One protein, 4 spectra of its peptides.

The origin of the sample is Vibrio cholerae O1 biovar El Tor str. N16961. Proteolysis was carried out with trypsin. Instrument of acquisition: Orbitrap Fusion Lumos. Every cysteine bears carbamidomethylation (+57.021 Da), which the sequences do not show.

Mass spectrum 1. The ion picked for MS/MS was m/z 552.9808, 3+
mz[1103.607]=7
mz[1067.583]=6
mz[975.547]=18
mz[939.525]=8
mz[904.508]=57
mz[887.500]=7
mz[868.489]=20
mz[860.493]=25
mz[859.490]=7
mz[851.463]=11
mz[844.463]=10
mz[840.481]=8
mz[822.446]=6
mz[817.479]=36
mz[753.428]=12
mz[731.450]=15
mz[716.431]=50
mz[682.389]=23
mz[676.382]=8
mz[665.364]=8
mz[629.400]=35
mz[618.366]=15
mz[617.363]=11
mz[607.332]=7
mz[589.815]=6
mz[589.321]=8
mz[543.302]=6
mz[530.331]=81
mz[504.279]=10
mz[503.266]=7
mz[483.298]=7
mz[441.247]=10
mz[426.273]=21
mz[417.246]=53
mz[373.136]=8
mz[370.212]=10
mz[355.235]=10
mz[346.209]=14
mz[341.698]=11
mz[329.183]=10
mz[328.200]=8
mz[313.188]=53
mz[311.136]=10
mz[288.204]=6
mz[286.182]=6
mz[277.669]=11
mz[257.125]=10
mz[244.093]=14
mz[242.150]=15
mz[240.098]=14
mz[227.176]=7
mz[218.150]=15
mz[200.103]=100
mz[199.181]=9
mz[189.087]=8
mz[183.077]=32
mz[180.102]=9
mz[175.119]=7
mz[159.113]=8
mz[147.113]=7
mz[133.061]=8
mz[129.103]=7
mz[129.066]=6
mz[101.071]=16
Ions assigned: {"147.113": "y1 +K", "218.150": "y2 +A", "346.209": "y3 +Q", "417.246": "y4 +A", "530.331": "y5 +L", "629.400": "y6 +V", "716.431": "y7 +S", "817.479": "y8 +T", "904.508": "y9 +S", "975.547": "y10 +A", "1103.607": "y11 +Q", "200.103": "b2 +AQ", "313.188": "b3 +I", "426.273": "b4 +L", "682.389": "b6 +QQ", "753.428": "b7 +A", "129.103": "y1-18", "328.200": "y3-18", "329.183": "y3-17", "543.302": "y11-18^2", "607.332": "y12-18^2", "183.077": "b2-17", "665.364": "b6-17", "822.446": "b8-18", "189.087": "int(ST)", "199.181": "int(IL-28)", "227.176": "int(IL)", "242.150": "int(QI)", "257.125": "int(QQ)", "355.235": "int(QIL)", "370.212": "int(LQQ)", "441.247": "int(LQQA)", "101.071": "imm Q"}
Leading candidate: AQILQQASTSVLAQAK - 99%
Likely interfering peptide: DQELLSEIR [z=2] - y1 175.119, b2 244.093, y2 288.204, b3 373.136, y4 504.279, y5 617.363, y7 859.490

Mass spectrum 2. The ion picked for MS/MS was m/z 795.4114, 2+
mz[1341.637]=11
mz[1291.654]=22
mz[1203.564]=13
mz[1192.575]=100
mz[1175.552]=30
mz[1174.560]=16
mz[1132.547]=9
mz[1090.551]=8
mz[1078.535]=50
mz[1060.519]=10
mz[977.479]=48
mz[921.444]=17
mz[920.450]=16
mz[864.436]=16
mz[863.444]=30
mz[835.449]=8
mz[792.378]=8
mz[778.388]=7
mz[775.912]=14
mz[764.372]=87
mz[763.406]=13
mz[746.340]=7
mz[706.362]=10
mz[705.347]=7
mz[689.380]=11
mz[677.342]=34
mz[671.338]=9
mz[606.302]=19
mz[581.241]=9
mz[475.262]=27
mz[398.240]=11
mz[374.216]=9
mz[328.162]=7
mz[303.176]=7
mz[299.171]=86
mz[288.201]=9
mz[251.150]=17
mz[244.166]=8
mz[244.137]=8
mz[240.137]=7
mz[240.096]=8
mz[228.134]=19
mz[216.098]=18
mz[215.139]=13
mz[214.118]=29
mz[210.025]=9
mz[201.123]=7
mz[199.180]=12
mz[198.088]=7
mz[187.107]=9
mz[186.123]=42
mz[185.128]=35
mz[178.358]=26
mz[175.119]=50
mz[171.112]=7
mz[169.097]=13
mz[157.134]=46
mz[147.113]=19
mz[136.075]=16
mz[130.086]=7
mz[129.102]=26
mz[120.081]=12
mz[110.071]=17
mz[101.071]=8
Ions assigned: {"175.119": "y1 +R", "303.176": "y2 +Q", "374.216": "y3 +A", "475.262": "y4 +T", "606.302": "y5 +M", "677.342": "y6 +A", "764.372": "y7 +S", "863.444": "y8 +V", "977.479": "y9 +N", "1078.535": "y10 +T", "1192.575": "y11 +N", "1291.654": "y12 +V", "185.128": "b2 +AI", "299.171": "b3 +N", "398.240": "b4 +V", "1060.519": "y10-18", "1174.560": "y11-18", "1175.552": "y11-17", "157.134": "a2", "169.097": "int(VS-18)", "186.123": "int(NV-28)", "187.107": "int(VS)", "198.088": "int(NT-18)", "214.118": "int(NV)", "216.098": "int(NT)", "228.134": "int(IN)", "328.162": "int(NVN)", "101.071": "imm Q"}
Leading candidate: AINVNTNVSAMTAQR - 90%

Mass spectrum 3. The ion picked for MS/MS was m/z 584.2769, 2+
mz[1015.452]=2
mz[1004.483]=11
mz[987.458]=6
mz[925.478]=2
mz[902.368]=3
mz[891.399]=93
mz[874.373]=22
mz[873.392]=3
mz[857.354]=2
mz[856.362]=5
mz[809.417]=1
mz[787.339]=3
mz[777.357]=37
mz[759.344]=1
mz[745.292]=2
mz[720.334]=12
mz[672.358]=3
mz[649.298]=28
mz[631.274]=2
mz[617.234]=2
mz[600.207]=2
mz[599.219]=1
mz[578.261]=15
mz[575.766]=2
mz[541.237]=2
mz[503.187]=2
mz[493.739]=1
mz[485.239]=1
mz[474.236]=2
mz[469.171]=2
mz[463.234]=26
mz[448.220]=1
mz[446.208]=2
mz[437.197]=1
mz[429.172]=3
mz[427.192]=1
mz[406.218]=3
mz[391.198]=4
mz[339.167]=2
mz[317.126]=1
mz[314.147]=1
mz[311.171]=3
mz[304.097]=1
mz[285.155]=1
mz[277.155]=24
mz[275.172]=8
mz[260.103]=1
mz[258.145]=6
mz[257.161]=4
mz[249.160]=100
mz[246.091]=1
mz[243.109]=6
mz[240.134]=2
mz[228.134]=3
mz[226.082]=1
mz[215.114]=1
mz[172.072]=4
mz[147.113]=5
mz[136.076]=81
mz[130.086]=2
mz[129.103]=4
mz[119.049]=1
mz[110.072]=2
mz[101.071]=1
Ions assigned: {"147.113": "y1 +K", "275.172": "y2 +Q", "463.234": "y4 +GM", "578.261": "y5 +D", "649.298": "y6 +A", "720.334": "y7 +A", "777.357": "y8 +G", "891.399": "y9 +N", "446.208": "y9^2", "1004.483": "y10 +L", "277.155": "b2 +YL", "391.198": "b3 +N", "448.220": "b4 +G", "129.103": "y1-18", "130.086": "y1-17", "257.161": "y2-18", "258.145": "y2-17", "759.344": "y8-18", "873.392": "y9-18", "874.373": "y9-17", "437.197": "y9-18^2", "987.458": "y10-17", "493.739": "y10-18^2", "249.160": "a2", "575.766": "p-17^2", "172.072": "int(NG)", "228.134": "int(LN)", "243.109": "int(NGA)", "285.155": "int(LNG)", "304.097": "int(DGM)", "314.147": "int(NGAA)", "317.126": "int(GMQ)", "101.071": "imm Q", "136.076": "imm Y"}
Leading candidate: YLNGAADGMQK - 99%

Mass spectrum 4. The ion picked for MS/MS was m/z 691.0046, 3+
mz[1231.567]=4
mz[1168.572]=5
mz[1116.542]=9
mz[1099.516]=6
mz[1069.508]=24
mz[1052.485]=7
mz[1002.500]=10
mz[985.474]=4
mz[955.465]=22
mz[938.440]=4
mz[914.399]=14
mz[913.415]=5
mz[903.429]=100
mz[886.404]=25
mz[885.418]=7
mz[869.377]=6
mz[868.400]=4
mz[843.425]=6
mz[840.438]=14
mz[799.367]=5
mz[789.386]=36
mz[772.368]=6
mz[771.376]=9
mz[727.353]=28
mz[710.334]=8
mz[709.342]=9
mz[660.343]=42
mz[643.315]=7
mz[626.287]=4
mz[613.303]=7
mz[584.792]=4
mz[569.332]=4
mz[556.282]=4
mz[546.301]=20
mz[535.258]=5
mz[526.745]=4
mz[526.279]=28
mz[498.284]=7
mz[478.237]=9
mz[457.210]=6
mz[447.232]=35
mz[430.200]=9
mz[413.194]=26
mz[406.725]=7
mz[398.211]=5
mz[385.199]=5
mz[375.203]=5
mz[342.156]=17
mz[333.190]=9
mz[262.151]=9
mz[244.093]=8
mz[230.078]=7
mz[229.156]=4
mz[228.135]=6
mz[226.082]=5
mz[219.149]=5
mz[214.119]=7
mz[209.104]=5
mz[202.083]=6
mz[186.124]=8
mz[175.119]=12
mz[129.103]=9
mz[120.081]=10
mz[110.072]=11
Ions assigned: {"175.119": "y1 +R", "262.151": "y2 +S", "333.190": "y3 +A", "447.232": "y4 +N", "546.301": "y5 +V", "660.343": "y6 +N", "789.386": "y7 +E", "903.429": "y8 +N", "1002.500": "y9 +V", "1116.542": "y10 +N", "1231.567": "y11 +D", "342.156": "b3 +FGH", "413.194": "b4 +A", "526.279": "b5 +I", "727.353": "b7 +SN", "840.438": "b8 +L", "955.465": "b9 +D", "478.237": "b9^2", "1069.508": "b10 +N", "535.258": "b10^2", "1168.572": "b11 +V", "584.792": "b11^2", "430.200": "y4-17", "643.315": "y6-17", "771.376": "y7-18", "885.418": "y8-18", "886.404": "y8-17", "985.474": "y9-17", "1099.516": "y10-17", "709.342": "b7-18", "710.334": "b7-17", "938.440": "b9-17", "1052.485": "b10-17", "526.745": "b10-17^2", "385.199": "a4", "498.284": "a5", "186.124": "int(NV-28)", "202.083": "int(SN)", "209.104": "int(HA)", "214.119": "int(NV)", "226.082": "int(NE-18)", "228.135": "int(NL)", "230.078": "int(DN)", "244.093": "int(NE)", "110.072": "imm H", "120.081": "imm F"}
Leading candidate: FGHAISNLDNVNENVNASR - 99%

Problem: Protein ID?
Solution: Flagellin B (flaB, P0C6C4).

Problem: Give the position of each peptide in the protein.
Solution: AINVNTNVSAMTAQR (2-16), YLNGAADGMQK (17-27), FGHAISNLDNVNENVNASR (314-332), AQILQQASTSVLAQAK (350-365).

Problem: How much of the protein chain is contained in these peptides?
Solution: The protein has 376 residues and they cover 61 of them (16%).